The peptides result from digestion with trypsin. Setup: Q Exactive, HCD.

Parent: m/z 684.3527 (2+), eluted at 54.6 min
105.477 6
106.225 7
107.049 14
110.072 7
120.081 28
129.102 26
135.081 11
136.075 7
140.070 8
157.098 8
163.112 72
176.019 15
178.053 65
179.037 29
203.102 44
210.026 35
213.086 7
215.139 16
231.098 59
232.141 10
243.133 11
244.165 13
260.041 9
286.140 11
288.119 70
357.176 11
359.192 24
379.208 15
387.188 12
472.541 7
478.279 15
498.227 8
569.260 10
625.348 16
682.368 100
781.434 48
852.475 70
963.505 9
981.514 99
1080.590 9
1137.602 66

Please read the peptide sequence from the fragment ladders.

Precursor m/z 684.3527 at 2+ works out to 1366.691 Da neutral mass.

y ladder, read from the C-terminal end, beginning with water plus a proton (19.018):
y2 232.141: +213.123 = a gap that could be G + R, or N + V
y3 379.208: +147.067 = F
y4 478.279: +99.071 = V
y5 625.348: +147.069 = F
y6 682.368: +57.020 = G
y7 781.434: +99.066 = V
y8 852.475: +71.041 = A
y9 981.514: +129.039 = E
y10 1080.590: +99.076 = V
y11 1137.602: +57.012 = G
Beyond the last y ion, up to the whole peptide (MH+): 230.10 = a gap that could be E + T, or M + V

b fragments, read from the N-terminus, starting with one proton (1.007):
b2 231.098: +230.091 = a gap that could be E + T, or M + V
b3 288.119: +57.021 = G
b4 387.188: +99.069 = V

Combined: [230.091 Da]GVEAVGFVF[213.123 Da]. These steps give only the mass of each gap.

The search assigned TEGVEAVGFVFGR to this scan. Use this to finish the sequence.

TE weighs 230.090, for the gap of 230.091.
GR weighs 213.123, for the gap of 213.123.
Total: 1366.688 Da calculated, 1366.691 Da from the precursor.

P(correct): 99%
Identified fragments: y2 at 232.141, y3 at 379.208, y4 at 478.279, y5 at 625.348, y6 at 682.368, y7 at 781.434, y8 at 852.475, y9 at 981.514, y10 at 1080.590, y11 at 1137.602, b2 at 231.098, b3 at 288.119, b4 at 387.188, y9-H2O at 963.505, b2-H2O at 213.086, b5-H2O at 498.227, b6-H2O at 569.260, a2 at 203.102, a4 at 359.192, int. GV-CO at 129.102, int. GV at 157.098, int. EGV at 286.140, int. GVEA at 357.176, immonium F at 120.081